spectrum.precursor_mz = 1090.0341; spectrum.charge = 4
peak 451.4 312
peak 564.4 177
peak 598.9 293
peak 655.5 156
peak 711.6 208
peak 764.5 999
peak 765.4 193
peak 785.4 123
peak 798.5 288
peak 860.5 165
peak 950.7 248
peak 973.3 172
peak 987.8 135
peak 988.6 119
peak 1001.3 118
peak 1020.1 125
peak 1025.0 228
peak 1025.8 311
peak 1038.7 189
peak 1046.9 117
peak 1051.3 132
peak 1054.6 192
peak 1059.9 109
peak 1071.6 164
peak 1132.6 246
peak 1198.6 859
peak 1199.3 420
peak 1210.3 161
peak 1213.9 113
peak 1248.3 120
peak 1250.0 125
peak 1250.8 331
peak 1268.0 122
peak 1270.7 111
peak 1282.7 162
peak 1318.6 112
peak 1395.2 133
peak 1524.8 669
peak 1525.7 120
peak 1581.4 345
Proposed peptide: (tmtpro)-YC(cam)GEFDNAGGMMSVDETLMC(cam)SFQILK(tmtpro)PSEK(tmtpro) 90%
Modifications: a TMTpro tag on the N-terminus, carbamidomethylation on C2, carbamidomethylation on C20, a TMTpro tag on K26 and a TMTpro tag on K30; Bond coverage: 9 of 29; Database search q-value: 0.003; Protein: Serine/threonine-protein phosphatase PP1-beta catalytic subunit (PPP1CB, P62140); Stretches of unproven order: Y1-G9, G10-V14, E16-L18, C20-I24, P27-E29
Ion assignments:
m/z 451.4: y1
m/z 764.5: y4
m/z 598.9: y5^2+
m/z 655.5: y6^2+
m/z 973.3: y11^2+
m/z 1038.7: y12^2+
m/z 1210.3: y15^2+
m/z 1268.0: y16^2+
m/z 1318.6: b9
m/z 1524.8: b24^2+
m/z 1581.4: b25^2+
m/z 1025.8: b16-18^2+
m/z 1132.6: b18-18^2+
m/z 1395.2: b22-18^2+
m/z 765.4: y4 M+1

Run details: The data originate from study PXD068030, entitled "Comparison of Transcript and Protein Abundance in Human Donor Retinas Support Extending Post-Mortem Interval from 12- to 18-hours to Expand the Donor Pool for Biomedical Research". The analysed material came from Homo sapiens. Sample conditions: material: retina (macular punch inferior to fovea); mixed in multiplex: post-mortem interval 12 h and 18 h, 7 donors; fraction: high pH fraction 32% acetonitrile. The sample was digested using trypsin. Instrument and fragmentation method: Orbitrap Eclipse, CID. Low-resolution MS/MS; allow 0.5 m/z on fragment masses.